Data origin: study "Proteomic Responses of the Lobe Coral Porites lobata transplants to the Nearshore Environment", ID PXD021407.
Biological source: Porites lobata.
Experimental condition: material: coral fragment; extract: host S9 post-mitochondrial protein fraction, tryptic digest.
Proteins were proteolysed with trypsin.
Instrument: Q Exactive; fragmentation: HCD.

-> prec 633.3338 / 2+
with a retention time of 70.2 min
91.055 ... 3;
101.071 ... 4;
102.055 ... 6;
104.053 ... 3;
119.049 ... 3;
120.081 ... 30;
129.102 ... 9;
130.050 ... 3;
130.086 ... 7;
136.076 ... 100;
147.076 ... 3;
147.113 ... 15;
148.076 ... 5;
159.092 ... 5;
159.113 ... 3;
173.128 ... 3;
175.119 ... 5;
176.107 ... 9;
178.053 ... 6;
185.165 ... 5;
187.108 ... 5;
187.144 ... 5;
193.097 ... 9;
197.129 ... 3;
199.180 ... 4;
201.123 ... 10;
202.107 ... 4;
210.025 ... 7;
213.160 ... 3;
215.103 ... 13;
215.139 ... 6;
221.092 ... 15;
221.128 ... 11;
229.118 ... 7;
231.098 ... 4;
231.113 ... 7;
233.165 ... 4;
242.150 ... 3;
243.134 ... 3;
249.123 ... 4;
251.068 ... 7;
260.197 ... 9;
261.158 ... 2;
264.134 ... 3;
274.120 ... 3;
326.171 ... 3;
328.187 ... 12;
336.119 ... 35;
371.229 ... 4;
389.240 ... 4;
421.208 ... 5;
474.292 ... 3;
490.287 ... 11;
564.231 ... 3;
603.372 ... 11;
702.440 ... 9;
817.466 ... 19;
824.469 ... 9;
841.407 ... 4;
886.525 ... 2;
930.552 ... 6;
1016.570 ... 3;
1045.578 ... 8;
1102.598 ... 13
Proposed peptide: YGDLDVLTELK (0.99)
Theoretical neutral mass: 1264.6551 Da
Mass error: -1.6 ppm
Share of listed intensity explained: 68%
Backbone bonds with an ion: 10 of 10
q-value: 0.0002
Protein match: JmjC domain-containing protein (PLOB_00011516, A0ABN8QVD2)
Organism: Porites lobata
Precursor neutral mass: 1264.653 Da
Fragment assignments: imm. E (102.055), y1-H2O (129.102), y1-NH3 (130.086), imm. Y (136.076), y1 (147.113), internal VL-CO (185.165), internal DV-CO (187.108), internal LT-CO (187.144), a2 (193.097), internal LT-H2O (197.129), internal DL-CO (201.123), internal VL (213.160), internal DV (215.103), internal LT (215.139), b2 (221.092), internal DL (229.118), internal TE (231.098), internal EL (243.134), y2 (260.197), internal LDV (328.187), b3 (336.119), y3-H2O (371.229), y3 (389.240), y4 (490.287), b5 (564.231), y5 (603.372), y6 (702.440), y7 (817.466), y8 (930.552), y9 (1045.578), y10 (1102.598)